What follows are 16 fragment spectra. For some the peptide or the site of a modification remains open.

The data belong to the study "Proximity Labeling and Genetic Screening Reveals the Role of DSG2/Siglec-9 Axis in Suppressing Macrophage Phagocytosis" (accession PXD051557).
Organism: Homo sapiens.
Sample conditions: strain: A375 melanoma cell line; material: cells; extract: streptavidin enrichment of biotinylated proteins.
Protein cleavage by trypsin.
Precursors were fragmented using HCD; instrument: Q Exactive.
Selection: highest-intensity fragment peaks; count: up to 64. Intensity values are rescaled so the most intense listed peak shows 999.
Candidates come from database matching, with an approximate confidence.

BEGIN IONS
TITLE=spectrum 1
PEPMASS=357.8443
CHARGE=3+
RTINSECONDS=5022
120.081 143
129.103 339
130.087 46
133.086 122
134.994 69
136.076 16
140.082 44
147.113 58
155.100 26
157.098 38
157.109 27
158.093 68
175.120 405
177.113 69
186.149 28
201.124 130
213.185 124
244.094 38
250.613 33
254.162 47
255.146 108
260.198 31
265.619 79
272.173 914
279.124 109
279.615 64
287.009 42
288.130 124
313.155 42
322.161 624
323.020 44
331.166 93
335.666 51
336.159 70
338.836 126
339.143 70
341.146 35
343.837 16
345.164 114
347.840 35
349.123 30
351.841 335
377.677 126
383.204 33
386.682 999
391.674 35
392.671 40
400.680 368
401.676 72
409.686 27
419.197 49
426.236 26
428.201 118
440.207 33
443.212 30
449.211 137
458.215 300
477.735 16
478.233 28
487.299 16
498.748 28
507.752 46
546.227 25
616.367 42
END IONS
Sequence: GVLSYLEPR, carrying a calcium ion in place of two protons (+37.947 Da) at an undetermined site (confidence 90%)
Fragment assignments: 129.103 = a2, 136.076 = imm. Y, 157.098 = b2, 157.109 = y1-H2O, 158.093 = y1-NH3, 175.120 = y1, 254.162 = y2-H2O, 255.146 = y2-NH3, 272.173 = y2, 338.836 = y8 3+, 351.841 = precursor-H2O 3+, 392.671 = y6-H2O 2+, 401.676 = y6 2+, 449.211 = y7-H2O 2+, 458.215 = y7 2+, 498.748 = y8-H2O 2+, 507.752 = y8 2+

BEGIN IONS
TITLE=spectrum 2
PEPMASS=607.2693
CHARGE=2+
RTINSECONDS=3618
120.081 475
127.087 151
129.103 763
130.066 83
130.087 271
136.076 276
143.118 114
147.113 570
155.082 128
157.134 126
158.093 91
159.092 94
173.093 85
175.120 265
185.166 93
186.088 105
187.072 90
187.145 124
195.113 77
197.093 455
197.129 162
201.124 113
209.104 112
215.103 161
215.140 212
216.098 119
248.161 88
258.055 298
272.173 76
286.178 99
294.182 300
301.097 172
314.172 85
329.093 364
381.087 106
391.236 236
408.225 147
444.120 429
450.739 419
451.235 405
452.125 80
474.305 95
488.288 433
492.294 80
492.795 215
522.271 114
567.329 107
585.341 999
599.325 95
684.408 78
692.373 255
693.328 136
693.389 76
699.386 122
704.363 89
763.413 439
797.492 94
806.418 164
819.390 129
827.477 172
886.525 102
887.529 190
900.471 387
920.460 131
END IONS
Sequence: C(+57.02)N(-17.03)ADANPPPFK (confidence 75%)
Fragment assignments: 120.081 = imm. F, 129.103 = y1-H2O, 130.087 = y1-NH3, 147.113 = y1, 258.055 = b2, 294.182 = y2, 301.097 = a3, 329.093 = b3, 391.236 = y3, 444.120 = b4, 488.288 = y4, 585.341 = y5, 699.386 = y6

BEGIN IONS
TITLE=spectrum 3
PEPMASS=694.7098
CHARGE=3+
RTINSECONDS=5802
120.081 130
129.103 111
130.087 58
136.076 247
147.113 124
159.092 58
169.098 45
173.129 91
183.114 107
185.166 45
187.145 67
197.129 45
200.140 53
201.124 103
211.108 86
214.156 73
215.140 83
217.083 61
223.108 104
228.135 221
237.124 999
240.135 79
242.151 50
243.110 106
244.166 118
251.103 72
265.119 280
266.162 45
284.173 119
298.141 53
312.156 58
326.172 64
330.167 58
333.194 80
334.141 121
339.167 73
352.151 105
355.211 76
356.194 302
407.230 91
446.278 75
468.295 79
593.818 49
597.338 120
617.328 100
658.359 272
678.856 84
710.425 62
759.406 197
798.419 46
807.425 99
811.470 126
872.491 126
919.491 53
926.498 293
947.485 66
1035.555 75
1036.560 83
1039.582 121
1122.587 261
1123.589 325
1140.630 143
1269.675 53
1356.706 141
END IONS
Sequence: AGVAGLSAWTLQ(+0.98)PQWIQVR (confidence 10%); or AGVAGLSAWTLQPQ(+0.98)WIQVR (confidence 5%); or ITFNFRVDKITSENAPTK isolated at M+1 (confidence 5%); or AGVAGLSAWTLQPQWIQ(+0.98)VR (confidence 5%)
Fragment assignments under the best match: 159.092 = imm. W, 200.140 = a3, 228.135 = b3, 356.194 = b5, 798.419 = y13-H2O 2+, 807.425 = y13 2+, 919.491 = y16-NH3 2+, 1269.675 = y10

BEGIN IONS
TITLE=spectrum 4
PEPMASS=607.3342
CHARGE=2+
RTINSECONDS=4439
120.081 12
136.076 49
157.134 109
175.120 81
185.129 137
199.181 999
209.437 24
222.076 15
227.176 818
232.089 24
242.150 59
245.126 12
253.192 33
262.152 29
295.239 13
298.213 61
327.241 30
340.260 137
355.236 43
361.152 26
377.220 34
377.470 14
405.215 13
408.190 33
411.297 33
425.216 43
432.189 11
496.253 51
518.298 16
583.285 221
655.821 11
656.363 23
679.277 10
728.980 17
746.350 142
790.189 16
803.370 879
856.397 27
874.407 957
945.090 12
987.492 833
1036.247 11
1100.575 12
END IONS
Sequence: ILIQERYEK + a sodium ion in place of a proton (+21.982 Da) (site open) (confidence 90%)
Fragment assignments: 136.076 = imm. Y, 199.181 = a2, 227.176 = b2, 242.150 = internal-IQ, 340.260 = b3, 355.236 = internal-LIQ, 746.350 = y5, 856.397 = y6-H2O, 874.407 = y6, 987.492 = y7, 1100.575 = y8

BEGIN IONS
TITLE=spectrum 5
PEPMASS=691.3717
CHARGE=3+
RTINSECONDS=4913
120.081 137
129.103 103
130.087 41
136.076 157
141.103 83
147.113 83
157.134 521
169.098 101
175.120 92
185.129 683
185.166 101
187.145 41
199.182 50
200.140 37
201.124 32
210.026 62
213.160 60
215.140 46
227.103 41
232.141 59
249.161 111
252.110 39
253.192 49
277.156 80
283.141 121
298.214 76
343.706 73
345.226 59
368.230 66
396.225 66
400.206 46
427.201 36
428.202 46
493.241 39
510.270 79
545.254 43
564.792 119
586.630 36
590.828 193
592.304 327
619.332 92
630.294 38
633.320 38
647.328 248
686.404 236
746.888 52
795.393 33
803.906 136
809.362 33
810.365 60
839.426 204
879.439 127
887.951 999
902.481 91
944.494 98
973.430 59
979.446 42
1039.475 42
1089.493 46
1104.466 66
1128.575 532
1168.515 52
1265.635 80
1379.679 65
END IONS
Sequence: AILPYTKVPDTDEISFLK, carrying a sodium ion in place of a proton (+21.982 Da) at an undetermined site (confidence 40%)
Fragment assignments: 120.081 = imm. F, 129.103 = y1-H2O, 130.087 = y1-NH3, 136.076 = imm. Y, 147.113 = y1, 157.134 = a2, 185.129 = b2, 201.124 = internal-IS, 298.214 = b3, 545.254 = y9 2+, 592.304 = y15 3+, 839.426 = y14 2+, 879.439 = y15-NH3 2+, 887.951 = y15 2+, 944.494 = y16 2+

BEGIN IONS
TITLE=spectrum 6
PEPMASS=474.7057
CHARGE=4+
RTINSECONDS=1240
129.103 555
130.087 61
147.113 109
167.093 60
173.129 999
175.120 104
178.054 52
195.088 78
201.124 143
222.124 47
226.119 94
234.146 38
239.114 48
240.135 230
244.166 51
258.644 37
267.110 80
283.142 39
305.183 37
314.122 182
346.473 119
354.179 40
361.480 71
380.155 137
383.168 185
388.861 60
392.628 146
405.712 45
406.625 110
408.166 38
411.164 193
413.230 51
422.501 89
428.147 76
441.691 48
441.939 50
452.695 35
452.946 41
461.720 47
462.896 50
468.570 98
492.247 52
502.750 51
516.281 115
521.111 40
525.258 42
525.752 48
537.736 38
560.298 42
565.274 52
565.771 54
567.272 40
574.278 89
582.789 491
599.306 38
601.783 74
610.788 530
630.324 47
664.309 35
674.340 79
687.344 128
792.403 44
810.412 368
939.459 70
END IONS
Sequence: HEEAPGHRPTTNPNASK, carrying an iron(III) ion in place of three protons (+52.911 Da) at an undetermined site (confidence 40%)
Fragment assignments: 129.103 = y1-H2O, 130.087 = y1-NH3, 147.113 = y1, 234.146 = y2, 239.114 = a2, 258.644 = y5 2+, 267.110 = b2, 305.183 = y3, 516.281 = y5, 630.324 = y6

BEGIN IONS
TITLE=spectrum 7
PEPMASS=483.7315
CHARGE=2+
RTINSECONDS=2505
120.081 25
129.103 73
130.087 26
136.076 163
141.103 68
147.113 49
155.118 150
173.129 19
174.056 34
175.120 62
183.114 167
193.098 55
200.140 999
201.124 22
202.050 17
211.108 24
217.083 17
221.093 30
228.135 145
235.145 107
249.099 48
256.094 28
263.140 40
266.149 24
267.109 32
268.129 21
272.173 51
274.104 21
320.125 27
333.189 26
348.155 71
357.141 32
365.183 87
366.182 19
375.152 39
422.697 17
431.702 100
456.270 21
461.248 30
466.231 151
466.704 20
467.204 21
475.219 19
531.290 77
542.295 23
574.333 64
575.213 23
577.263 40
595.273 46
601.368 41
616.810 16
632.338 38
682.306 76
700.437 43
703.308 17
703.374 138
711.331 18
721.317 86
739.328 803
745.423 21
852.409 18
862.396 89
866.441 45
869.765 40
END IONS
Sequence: NIGSETW(+31.99)K (confidence 90%)
Molecular formula: C41H63N11O16 | Mass error: +3.1 ppm | Bonds covered: 7 of 7
Fragment assignments: 129.103 = y1-H2O, 130.087 = y1-NH3, 147.113 = y1, 200.140 = a2, 211.108 = b2-NH3, 217.083 = internal-SE, 228.135 = b2, 256.094 = internal-GSE-H2O, 268.129 = b3-NH3, 274.104 = internal-GSE, 320.125 = internal-TW(+31.99), 348.155 = y2-NH3, 365.183 = y2, 375.152 = internal-GSET, 466.231 = y3, 475.219 = precursor-NH3 2+, 577.263 = y4-H2O, 595.273 = y4, 682.306 = y5, 721.317 = y6-H2O, 739.328 = y6, 852.409 = y7

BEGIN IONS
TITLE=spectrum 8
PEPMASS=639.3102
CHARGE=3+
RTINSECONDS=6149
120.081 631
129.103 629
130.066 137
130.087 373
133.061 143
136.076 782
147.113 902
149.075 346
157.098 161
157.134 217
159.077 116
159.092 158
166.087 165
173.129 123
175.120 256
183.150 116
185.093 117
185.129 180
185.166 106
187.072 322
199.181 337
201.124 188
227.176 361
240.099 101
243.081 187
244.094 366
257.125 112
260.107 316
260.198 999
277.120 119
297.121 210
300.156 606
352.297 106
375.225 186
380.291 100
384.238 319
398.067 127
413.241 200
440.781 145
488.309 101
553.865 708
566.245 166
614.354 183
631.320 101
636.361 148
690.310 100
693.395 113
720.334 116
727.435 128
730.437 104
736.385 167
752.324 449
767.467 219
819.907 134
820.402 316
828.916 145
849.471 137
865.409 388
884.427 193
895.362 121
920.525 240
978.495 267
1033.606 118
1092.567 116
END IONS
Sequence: MQQQLDEYQELLDIK and a sodium ion in place of a proton (+21.982 Da), position not fixed by the fragments (confidence 90%)
Fragment assignments: 129.103 = y1-H2O, 130.087 = y1-NH3, 136.076 = imm. Y, 147.113 = y1, 243.081 = b2-NH3, 260.107 = b2, 260.198 = y2, 375.225 = y3, 488.309 = y4, 730.437 = y6, 819.907 = y13-H2O 2+, 820.402 = y13-NH3 2+, 828.916 = y13 2+, 884.427 = y14-NH3 2+, 895.362 = b7

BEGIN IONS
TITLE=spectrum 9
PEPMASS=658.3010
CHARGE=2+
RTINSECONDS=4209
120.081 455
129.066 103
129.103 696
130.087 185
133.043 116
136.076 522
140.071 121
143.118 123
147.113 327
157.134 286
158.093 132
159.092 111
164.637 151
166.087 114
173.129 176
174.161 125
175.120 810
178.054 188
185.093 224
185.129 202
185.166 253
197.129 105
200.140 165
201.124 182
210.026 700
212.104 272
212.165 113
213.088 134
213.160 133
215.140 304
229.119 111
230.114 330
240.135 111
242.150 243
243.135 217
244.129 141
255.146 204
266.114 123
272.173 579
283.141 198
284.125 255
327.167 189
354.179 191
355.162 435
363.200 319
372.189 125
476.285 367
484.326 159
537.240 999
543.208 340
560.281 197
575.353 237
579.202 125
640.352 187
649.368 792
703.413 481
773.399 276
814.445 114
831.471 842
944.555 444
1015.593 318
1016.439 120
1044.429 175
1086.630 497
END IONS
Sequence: IEYDC(+57.02)ELVPR, carrying a sodium ion in place of a proton (+21.982 Da) at an undetermined site (confidence 90%)
Fragment assignments: 133.043 = imm. C(cam), 136.076 = imm. Y, 158.093 = y1-NH3, 175.120 = y1, 215.140 = a2, 243.135 = b2, 255.146 = y2-NH3, 272.173 = y2, 484.326 = y4, 537.240 = y8 2+, 543.208 = b4, 773.399 = y6, 1016.439 = a8, 1044.429 = b8

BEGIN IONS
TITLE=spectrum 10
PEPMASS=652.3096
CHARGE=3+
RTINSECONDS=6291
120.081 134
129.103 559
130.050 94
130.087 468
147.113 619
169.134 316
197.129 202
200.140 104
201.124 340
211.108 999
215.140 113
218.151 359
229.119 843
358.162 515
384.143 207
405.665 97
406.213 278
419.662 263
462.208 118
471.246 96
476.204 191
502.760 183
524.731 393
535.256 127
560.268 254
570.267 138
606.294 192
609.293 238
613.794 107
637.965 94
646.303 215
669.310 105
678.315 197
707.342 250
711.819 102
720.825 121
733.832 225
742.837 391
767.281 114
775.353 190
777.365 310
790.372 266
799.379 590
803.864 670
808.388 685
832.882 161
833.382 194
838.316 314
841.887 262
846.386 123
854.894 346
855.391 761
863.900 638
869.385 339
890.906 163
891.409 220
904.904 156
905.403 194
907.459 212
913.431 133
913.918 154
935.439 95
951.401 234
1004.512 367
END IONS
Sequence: S(+79.97)VELEEALPVTTAEGMAK (confidence 80%)
Fragment assignments: 129.103 = y1-H2O, 130.087 = y1-NH3, 147.113 = y1, 200.140 = y2-H2O, 201.124 = y2-NH3, 218.151 = y2, 406.213 = y4, 471.246 = internal-VELE, 502.760 = y10 2+, 535.256 = y5, 606.294 = y6, 646.303 = precursor-H2O 3+, 669.310 = b6-H3PO4, 707.342 = y7, 790.372 = y8-H2O, 808.388 = y8, 907.459 = y9, 1004.512 = y10

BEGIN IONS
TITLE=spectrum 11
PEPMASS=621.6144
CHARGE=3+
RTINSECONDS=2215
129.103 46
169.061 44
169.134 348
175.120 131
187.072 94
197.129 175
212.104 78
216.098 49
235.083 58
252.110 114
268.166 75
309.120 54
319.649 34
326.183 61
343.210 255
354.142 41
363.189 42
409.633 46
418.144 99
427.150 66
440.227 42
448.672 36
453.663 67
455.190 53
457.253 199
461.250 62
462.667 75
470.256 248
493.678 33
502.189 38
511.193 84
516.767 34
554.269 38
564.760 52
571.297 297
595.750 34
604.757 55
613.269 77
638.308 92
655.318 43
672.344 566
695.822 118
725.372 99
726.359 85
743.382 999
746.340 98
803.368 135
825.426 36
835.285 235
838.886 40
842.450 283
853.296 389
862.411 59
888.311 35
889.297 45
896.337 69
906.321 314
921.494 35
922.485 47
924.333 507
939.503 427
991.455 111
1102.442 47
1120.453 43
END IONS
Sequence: EGANTDQDAPVATNNPAR with a sodium ion in place of a proton (+21.982 Da) (unlocalised) (confidence 90%)
Fragment assignments: 169.061 = b2-H2O, 169.134 = internal-PV-CO, 175.120 = y1, 187.072 = b2, 197.129 = internal-PV, 212.104 = internal-NP, 216.098 = internal-NT, 268.166 = internal-APV, 326.183 = y3-NH3, 343.210 = y3, 354.142 = b4-H2O, 363.189 = y7-H2O 2+, 440.227 = y4-NH3, 455.190 = b5-H2O, 457.253 = y4, 461.250 = y9-H2O 2+, 470.256 = y9 2+, 554.269 = y5-NH3, 571.297 = y5, 638.308 = y12 2+, 655.318 = y6-NH3, 672.344 = y6, 695.822 = y13 2+, 725.372 = y7-H2O, 726.359 = y7-NH3, 743.382 = y7, 746.340 = y14 2+, 803.368 = y15 2+, 825.426 = y8-NH3, 835.285 = b8-H2O, 838.886 = y16 2+, 842.450 = y8, 853.296 = b8, 896.337 = a9, 906.321 = b9-H2O, 921.494 = y9-H2O, 922.485 = y9-NH3, 924.333 = b9, 939.503 = y9, 1102.442 = b11-H2O, 1120.453 = b11

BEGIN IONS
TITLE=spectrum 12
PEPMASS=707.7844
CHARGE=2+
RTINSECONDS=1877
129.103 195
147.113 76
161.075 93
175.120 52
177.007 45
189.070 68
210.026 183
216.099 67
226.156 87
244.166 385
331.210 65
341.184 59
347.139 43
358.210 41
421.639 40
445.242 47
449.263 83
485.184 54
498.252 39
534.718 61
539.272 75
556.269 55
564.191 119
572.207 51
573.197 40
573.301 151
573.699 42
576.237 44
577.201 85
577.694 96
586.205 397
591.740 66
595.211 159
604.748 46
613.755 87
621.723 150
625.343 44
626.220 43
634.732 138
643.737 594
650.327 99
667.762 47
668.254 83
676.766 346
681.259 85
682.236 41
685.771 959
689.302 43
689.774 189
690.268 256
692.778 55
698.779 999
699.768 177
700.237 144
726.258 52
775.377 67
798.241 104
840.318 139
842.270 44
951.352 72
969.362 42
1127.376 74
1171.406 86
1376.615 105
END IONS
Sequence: not identified

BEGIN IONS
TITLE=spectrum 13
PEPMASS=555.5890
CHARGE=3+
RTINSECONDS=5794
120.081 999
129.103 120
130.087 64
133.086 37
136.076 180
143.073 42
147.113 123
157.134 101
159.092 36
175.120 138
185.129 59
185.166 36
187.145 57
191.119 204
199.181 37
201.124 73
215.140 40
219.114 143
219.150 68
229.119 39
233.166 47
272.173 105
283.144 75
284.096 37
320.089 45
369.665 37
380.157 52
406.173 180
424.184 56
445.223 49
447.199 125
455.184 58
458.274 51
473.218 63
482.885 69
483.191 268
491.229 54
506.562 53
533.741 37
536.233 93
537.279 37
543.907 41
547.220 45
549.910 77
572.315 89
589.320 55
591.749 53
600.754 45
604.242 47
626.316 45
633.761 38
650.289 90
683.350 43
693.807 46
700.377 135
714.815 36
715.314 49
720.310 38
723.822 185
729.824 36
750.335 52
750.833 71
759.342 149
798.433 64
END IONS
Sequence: FAFVEFADQNSVPR with a potassium ion in place of a proton (+37.956 Da); the site is not settled (confidence 90%)
Fragment assignments: 120.081 = imm. F, 175.120 = y1, 191.119 = a2, 201.124 = internal-VE-CO, 219.114 = b2, 229.119 = internal-VE, 272.173 = y2, 458.274 = y4, 482.885 = y12 3+, 506.562 = y13 3+, 536.233 = y9 2+, 549.910 = precursor-NH3 3+, 572.315 = y5, 591.749 = y10-H2O 2+, 600.754 = y10 2+, 650.289 = y11 2+, 683.350 = y6-NH3, 700.377 = y6, 714.815 = y12-H2O 2+, 715.314 = y12-NH3 2+, 723.822 = y12 2+, 750.335 = y13-H2O 2+, 750.833 = y13-NH3 2+, 759.342 = y13 2+

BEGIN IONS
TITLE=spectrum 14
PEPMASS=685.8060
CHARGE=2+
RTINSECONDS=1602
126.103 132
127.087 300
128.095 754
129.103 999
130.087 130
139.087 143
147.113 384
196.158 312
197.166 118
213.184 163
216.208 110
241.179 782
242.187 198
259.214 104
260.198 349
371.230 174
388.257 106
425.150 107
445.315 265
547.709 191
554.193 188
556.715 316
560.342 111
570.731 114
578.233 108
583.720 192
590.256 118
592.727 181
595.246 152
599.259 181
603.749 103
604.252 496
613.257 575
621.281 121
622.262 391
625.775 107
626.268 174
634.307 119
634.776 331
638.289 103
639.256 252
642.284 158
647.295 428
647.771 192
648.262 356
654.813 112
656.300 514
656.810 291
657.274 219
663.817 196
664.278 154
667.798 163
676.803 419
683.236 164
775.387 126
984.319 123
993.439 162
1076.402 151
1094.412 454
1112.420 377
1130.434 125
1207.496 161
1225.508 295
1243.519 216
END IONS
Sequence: KLEEEEDGKLK + an iron(III) ion in place of three protons (+52.911 Da) (site open) (confidence 40%)
Fragment assignments: 129.103 = y1-H2O, 130.087 = y1-NH3, 147.113 = y1, 242.187 = b2, 260.198 = y2, 445.315 = y4, 560.342 = y5, 603.749 = b10-H2O 2+, 676.803 = precursor-H2O 2+

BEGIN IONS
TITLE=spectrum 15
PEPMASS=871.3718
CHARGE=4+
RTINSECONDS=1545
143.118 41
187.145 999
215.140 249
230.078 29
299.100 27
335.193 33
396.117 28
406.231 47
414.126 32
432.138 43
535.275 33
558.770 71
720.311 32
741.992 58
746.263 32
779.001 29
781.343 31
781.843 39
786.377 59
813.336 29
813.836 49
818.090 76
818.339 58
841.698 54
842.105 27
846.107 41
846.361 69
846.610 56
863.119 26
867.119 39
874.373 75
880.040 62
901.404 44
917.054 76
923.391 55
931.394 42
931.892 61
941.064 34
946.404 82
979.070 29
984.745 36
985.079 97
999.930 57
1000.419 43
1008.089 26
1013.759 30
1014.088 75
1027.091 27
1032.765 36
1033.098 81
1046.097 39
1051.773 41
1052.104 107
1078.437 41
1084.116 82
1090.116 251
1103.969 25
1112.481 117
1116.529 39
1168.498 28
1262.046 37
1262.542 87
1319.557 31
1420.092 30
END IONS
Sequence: TLN(+0.98)GGSDAQDGNQPQHNGESNEDSKDNHEASTK (confidence 90%)
Molecular formula: C135H208N46O63 | Mass error: +2.7 ppm | Bonds covered: 20 of 32
Fragment assignments: 187.145 = a2, 215.140 = b2, 230.078 = internal-DN, 335.193 = y3, 406.231 = y4, 535.275 = y5, 558.770 = y10 2+, 741.992 = y20 3+, 781.343 = y14 2+, 781.843 = y14 2+ isotope, 786.377 = y7, 841.698 = y23 3+, 846.107 = y32 4+, 846.361 = y32 4+ isotope, 846.610 = y32 4+ 2nd isotope, 867.119 = precursor-NH3 4+, 874.373 = y16 2+, 880.040 = y24 3+, 901.404 = y8, 931.394 = y17 2+, 931.892 = y17 2+ isotope, 946.404 = y26 3+, 984.745 = y27 3+, 985.079 = y27 3+ isotope, 999.930 = y18 2+, 1013.759 = y28 3+, 1014.088 = y28 3+ isotope, 1032.765 = y29 3+, 1033.098 = y29 3+ isotope, 1051.773 = y30 3+, 1052.104 = y30 3+ isotope, 1090.116 = y31 3+, 1103.969 = y20-NH3 2+, 1112.481 = y20 2+, 1116.529 = y10, 1262.046 = y23 2+, 1262.542 = y23 2+ isotope, 1319.557 = y24 2+

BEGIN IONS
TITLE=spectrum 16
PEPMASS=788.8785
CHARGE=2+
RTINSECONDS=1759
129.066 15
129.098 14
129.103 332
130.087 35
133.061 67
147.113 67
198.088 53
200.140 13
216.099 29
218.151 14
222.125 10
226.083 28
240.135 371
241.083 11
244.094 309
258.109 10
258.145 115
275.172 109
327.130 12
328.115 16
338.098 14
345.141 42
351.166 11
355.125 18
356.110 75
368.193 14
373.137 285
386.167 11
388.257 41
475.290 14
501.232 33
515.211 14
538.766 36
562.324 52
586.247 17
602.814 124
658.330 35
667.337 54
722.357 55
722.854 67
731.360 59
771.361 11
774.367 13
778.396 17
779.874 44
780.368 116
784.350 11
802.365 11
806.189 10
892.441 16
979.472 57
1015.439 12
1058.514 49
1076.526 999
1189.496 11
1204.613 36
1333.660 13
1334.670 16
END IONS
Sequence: N(+0.98)QEKPSNSESSLGAK (confidence 98%)
Molecular formula: C63H105N19O28 | Mass error: +3.0 ppm | Bonds covered: 13 of 14
Fragment assignments: 129.066 = internal-GA, 129.103 = y1-H2O, 130.087 = y1-NH3, 147.113 = y1, 200.140 = y2-H2O, 216.099 = a2, 218.151 = y2, 226.083 = b2-H2O, 244.094 = b2, 258.109 = internal-QE, 258.145 = y3-NH3, 275.172 = y3, 345.141 = a3, 355.125 = b3-H2O, 356.110 = b3-NH3, 373.137 = b3, 386.167 = internal-PSNS, 388.257 = y4, 475.290 = y5, 501.232 = b4, 515.211 = internal-PSNSE, 538.766 = y11 2+, 562.324 = y6, 586.247 = b11-H2O 2+, 602.814 = y12 2+, 658.330 = y13-H2O 2+, 667.337 = y13 2+, 722.357 = y14-H2O 2+, 722.854 = y14-NH3 2+, 731.360 = y14 2+, 778.396 = y8, 779.874 = precursor-H2O 2+, 780.368 = precursor-NH3 2+, 892.441 = y9, 979.472 = y10, 1015.439 = b9, 1058.514 = y11-H2O, 1076.526 = y11, 1189.496 = b11, 1204.613 = y12, 1333.660 = y13, 1334.670 = y13 isotope